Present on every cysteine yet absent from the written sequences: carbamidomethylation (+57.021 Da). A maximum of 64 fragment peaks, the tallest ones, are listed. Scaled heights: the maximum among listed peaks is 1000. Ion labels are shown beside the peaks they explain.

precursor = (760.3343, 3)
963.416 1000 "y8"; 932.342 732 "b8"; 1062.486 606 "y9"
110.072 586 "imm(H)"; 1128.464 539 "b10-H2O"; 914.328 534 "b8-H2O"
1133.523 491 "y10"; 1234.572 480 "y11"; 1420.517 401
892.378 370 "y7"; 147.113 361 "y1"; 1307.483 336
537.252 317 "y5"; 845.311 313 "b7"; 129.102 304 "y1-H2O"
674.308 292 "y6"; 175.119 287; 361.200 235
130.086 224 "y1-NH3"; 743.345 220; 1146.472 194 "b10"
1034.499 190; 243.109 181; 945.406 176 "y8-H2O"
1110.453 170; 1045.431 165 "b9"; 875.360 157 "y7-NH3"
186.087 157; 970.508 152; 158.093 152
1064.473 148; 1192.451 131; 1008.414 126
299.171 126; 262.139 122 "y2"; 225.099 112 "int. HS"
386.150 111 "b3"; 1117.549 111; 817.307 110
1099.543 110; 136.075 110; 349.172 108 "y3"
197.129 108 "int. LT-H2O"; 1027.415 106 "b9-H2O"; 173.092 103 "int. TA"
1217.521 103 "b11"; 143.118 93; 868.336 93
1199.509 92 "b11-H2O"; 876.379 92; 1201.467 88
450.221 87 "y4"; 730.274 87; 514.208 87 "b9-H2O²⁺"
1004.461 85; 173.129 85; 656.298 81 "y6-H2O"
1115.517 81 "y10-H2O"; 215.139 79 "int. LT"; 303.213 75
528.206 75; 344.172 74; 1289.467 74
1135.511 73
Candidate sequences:
  M(ox)THSQEDSLTAVAW(diox)HSTSDK, probable, 85%
Modifications: oxidation on M1 and dioxidation on W14
Chemical formula: C93H143N27O38S
Calculated monoisotopic mass: 2277.9808 Da
Precursor mass error: +0.1 ppm
Measured neutral mass: 2277.981 Da

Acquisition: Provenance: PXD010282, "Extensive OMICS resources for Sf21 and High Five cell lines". The study's record names Spodoptera frugiperda and Trichoplusia ni. Protease: trypsin. The software merged each recognised isotope cluster into one peak at charge 1.